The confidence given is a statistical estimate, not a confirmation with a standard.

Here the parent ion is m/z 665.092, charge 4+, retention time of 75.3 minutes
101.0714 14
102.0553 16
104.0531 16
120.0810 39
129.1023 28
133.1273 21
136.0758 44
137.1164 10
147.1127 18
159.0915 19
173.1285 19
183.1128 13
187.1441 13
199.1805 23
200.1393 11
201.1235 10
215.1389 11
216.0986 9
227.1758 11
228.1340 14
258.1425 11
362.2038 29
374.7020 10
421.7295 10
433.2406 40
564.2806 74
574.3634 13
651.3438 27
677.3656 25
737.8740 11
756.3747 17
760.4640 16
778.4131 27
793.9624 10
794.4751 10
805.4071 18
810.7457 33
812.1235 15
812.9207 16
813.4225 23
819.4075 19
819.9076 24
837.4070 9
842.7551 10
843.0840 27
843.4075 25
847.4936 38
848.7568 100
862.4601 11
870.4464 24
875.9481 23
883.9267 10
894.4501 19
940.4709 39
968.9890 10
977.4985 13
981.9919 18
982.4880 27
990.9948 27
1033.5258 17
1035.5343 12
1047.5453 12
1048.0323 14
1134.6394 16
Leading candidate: INERPPYYLGRDYLETLMASQK (secure)
Elemental formula: C119H185N31O36S | Theoretical neutral mass: 2656.3319 Da | Bond coverage: 14 of 21 | Source protein: tRNA-dihydrouridine(47) synthase [NAD(P)(+)]-like (DUS3L, Q96G46) | Residues: 598-619 | Neutral mass: 2656.339 Da
Fragment assignments:
147.1127 → y1
362.2038 → y3
433.2406 → y4
564.2806 → y5
677.3656 → y6
778.4131 → y7
756.3747 → y13++
812.9207 → y14++
894.4501 → y15++
810.7457 → y20+++
848.7568 → y21+++
228.1340 → b2
870.4464 → b7
737.8740 → b12++
819.4075 → b13++
875.9481 → b14++
940.4709 → b15++
990.9948 → b16++
1047.5453 → b17++
129.1023 → y1-H2O
258.1425 → y2-NH3
981.9919 → b16-H2O++
982.4880 → b16-NH3++
200.1393 → a2
187.1441 → int TL-CO
215.1389 → int TL
216.0986 → int SQ
101.0714 → immonium Q
102.0553 → immonium E
104.0531 → immonium M
136.0758 → immonium Y
813.4225 → y14++ M+1
819.9076 → b13++ M+1

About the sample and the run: Organism(s): Homo sapiens. Conditions of this sample: extract: whole proteome; method: triplex SILAC (light/medium/heavy), basic reversed-phase fractionation, Q Exactive; silac mix: light DMSO, medium lenalidomide 1 uM, heavy lenalidomide 10 uM; fraction: 01. The proteins were cleaved with trypsin. MS/MS fragmentation: HCD.